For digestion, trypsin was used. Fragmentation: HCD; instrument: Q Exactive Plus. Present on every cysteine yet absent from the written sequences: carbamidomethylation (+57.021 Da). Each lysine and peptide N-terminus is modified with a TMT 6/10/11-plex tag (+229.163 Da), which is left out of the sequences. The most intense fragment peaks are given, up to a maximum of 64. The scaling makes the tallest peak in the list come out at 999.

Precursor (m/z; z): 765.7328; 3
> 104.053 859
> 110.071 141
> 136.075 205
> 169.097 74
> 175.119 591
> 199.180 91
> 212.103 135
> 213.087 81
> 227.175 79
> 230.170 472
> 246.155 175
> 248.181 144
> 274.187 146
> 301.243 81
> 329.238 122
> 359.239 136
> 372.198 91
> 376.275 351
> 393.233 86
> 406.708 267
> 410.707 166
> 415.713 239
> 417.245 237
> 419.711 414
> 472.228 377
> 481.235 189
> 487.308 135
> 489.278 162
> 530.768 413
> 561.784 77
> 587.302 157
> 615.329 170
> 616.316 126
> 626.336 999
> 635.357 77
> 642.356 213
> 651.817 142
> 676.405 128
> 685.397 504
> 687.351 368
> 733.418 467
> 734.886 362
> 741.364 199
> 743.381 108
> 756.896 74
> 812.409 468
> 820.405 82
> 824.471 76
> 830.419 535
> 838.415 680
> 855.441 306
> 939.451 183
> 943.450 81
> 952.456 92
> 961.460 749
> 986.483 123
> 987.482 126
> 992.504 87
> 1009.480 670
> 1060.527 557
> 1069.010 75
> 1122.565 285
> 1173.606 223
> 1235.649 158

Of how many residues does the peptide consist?
20 amino acid residues.

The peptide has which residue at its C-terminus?
That is arginine (R).

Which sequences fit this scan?
NGVDAGSMVLLGNPN(+0.98)HTNVR
Chance of being right: 99%

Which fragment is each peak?
  626.336 y5
  104.053 immonium M
  961.460 b8
  838.415 y7
  1009.480 y9
  175.119 y1
  1060.527 b9
  830.419 b7
  230.170 tag ion
  812.409 b7-H2O
  419.711 y7 2+
  1122.565 y10
  1173.606 b10
  741.364 y6
  615.329 b4
  410.707 y7-H2O 2+
  489.278 y4
  1235.649 y11
  274.187 y2
  110.071 immonium H
  212.103 internal-NP
  743.381 b6
  952.456 y8
  199.180 internal-LL-CO
  820.405 y7-H2O
  943.450 b8-H2O
  213.087 internal-PN(+0.98)
  227.175 internal-LL
  561.784 y10 2+

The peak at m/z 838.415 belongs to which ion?
The ion y7 gives the peak at m/z 838.415; it corresponds to the last 7 residues (PNHTNVR), charge 1+.

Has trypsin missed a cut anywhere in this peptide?
Zero missed sites.